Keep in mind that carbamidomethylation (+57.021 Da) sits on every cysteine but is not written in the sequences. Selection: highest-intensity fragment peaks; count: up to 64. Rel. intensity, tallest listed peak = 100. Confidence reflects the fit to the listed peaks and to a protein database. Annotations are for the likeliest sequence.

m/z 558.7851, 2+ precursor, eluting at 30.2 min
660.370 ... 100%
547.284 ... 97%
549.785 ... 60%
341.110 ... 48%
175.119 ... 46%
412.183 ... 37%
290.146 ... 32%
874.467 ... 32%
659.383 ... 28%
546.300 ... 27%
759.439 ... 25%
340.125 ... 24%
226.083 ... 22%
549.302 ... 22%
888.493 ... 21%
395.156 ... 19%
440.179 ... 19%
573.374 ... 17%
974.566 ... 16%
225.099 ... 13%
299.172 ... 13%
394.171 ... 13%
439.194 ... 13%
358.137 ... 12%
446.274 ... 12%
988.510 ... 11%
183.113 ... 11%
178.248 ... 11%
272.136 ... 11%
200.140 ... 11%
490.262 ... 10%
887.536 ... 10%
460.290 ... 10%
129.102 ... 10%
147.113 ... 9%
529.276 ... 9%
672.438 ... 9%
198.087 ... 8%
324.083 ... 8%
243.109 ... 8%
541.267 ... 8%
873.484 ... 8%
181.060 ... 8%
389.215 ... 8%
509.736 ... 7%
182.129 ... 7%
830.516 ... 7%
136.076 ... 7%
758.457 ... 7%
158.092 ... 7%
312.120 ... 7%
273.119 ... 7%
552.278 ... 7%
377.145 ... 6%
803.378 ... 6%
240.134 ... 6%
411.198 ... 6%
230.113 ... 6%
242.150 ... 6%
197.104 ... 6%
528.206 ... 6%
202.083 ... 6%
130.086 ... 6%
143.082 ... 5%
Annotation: 158.09: y1-NH3 | 175.12: y1 | 225.10: b2-H2O | 226.08: b2-NH3 | 243.11: b2 | 272.14: y2-H2O | 273.12: y2-NH3 | 290.15: y2 | 340.13: b3-H2O | 341.11: b3-NH3 | 358.14: b3 | 389.22: y3 | 439.19: b4-H2O | 440.18: b4-NH3 | 490.26: y4 | 529.28: y5-H2O | 547.28: y5 | 549.79: p-H2O^2 | 552.28: b5-H2O | 660.37: y6 | 759.44: y7 | 874.47: y8 | 988.51: y9
Leading candidate: QNDVLGTVN(deam)R (prob. 99%)
Modifications: deamidation on N9 | Elemental formula: C45H77N15O18 | Precursor mass error: -1.3 ppm | Backbone bonds with an ion: 9 of 9 | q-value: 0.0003 | Observed mass: 1115.556 Da | Residues the ladder does not order: none

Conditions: Species of origin: Moorella thermoacetica ATCC 39073. Recorded for this sample: strain: ATCC 39073. Protease for the digest: trypsin. Instrument: Orbitrap Fusion Lumos; fragmentation: HCD.